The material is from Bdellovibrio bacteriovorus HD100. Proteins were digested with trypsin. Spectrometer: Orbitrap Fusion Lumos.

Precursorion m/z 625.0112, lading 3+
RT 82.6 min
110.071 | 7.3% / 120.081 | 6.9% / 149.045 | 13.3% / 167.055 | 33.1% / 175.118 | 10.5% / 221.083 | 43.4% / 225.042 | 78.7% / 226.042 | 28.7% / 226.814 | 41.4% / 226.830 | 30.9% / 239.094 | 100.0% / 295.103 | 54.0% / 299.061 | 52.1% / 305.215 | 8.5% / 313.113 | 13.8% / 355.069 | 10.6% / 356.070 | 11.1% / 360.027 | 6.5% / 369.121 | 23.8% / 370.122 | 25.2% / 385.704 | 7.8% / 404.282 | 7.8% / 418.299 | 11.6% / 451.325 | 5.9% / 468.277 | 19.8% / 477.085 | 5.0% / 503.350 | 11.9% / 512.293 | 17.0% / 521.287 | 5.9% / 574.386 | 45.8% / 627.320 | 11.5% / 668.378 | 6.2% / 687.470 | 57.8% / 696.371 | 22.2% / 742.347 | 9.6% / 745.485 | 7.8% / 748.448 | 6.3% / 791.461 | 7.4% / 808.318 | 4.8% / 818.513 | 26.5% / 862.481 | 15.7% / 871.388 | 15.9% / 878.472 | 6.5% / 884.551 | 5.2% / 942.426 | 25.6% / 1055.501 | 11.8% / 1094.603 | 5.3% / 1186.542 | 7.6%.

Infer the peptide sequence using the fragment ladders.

The neutral mass calculated from the precursor m/z 625.0112 and charge 3+ is 1872.012 Da.

From a start of water plus a proton (19.018), the y ions read from the C-terminal end:
y1 175.118: +156.100 = R
y 512.293: +337.175 = a gap of unknown composition
y 627.320: +115.027 = D
y 742.347: +115.027 = D
y 871.388: +129.041 = E
y 942.426: +71.038 = A
y 1055.501: +113.075 = L/I
y 1186.542: +131.041 = M
How far from the last y ion to MH+? 686.48 = a gap of unknown composition

b series, read from the N-terminus, beginning at a proton (1.007):
b1 404.282: +403.275 = V with the terminal +304.21
b2 503.350: +99.068 = V
b3 574.386: +71.036 = A
b4 687.470: +113.084 = L/I
b5 818.513: +131.043 = M

Combined: [+304.2071]-VVALMLAEDD[337.175 Da]R. These steps give only the mass of each gap. L is written for L/I.

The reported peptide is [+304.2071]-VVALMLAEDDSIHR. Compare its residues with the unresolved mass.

SIH weighs 337.175, for the gap of 337.175.
Whole peptide: calculated 1872.010 Da, measured 1872.012.

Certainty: 99%
Identified fragments:
110.071 → imm(H)
175.118 → y1
305.215 → intact tag
404.282 → b1
503.350 → b2
512.293 → y4
574.386 → b3
627.320 → y5
687.470 → b4
742.347 → y6
818.513 → b5
871.388 → y7
942.426 → y8
1055.501 → y9
1186.542 → y10